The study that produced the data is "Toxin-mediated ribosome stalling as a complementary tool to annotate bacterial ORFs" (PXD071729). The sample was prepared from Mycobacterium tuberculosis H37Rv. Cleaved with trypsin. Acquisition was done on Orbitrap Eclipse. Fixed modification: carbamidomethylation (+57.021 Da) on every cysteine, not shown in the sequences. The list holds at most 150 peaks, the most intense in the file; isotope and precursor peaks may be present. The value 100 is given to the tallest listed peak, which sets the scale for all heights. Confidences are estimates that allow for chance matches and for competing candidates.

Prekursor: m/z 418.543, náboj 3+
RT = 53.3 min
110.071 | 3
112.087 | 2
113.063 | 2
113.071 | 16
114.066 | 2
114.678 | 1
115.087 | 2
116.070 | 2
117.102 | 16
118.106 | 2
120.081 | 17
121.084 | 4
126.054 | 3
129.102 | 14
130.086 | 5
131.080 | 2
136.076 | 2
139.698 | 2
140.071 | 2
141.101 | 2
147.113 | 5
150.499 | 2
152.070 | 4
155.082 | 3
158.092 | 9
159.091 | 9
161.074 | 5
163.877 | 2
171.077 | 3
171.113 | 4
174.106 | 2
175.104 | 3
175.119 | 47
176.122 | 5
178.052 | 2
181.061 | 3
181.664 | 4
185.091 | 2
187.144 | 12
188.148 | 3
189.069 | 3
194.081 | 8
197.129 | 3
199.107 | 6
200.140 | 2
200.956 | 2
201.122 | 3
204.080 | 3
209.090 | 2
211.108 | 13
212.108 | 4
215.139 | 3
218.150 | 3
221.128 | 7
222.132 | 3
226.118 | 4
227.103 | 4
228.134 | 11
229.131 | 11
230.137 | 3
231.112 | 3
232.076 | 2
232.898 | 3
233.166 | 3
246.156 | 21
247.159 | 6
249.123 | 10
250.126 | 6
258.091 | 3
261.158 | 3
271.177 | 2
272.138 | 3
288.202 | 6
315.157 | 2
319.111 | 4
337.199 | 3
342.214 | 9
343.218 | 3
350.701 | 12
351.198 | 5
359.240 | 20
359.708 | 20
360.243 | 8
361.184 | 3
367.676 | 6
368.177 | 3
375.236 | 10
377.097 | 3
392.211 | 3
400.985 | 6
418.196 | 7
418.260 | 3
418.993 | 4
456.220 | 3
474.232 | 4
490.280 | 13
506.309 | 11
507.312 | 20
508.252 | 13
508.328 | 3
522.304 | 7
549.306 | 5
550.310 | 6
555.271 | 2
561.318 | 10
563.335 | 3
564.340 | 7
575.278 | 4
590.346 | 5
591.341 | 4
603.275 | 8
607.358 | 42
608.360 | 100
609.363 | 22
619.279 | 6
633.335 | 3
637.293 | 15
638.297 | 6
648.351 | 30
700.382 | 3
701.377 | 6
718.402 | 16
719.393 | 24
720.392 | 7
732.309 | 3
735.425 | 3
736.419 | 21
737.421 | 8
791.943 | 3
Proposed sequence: DRTTEEFSIR (0.90)
Modifications: none | Elemental formula: C52H84N16O20 | Calculated mass: 1252.6048 Da | Matched intensity: 14% | Backbone bonds with an ion: 7 of 9 | Protein: Thioesterase TesA (tesA, P9WQD5)
Fragment matches:
m/z 112.087: R-NH3 immonium
m/z 120.081: F immonium
m/z 121.084: F immonium 13C
m/z 158.092: y1-NH3
m/z 175.119: y1
m/z 176.122: y1 13C
m/z 271.177: y2-NH3
m/z 272.138: b2
m/z 288.202: y2
m/z 375.236: y3
m/z 456.220: b4-H2O
m/z 474.232: b4
m/z 522.304: y4
m/z 575.278: a5
m/z 603.275: b5
m/z 633.335: y5-H2O
m/z 732.309: b6
Likely co-fragmented peptide: GMSAMLAR (2+), giving b2 189.069, y2 246.156, y3 359.240, y4 490.280, y5 561.318, y6 648.351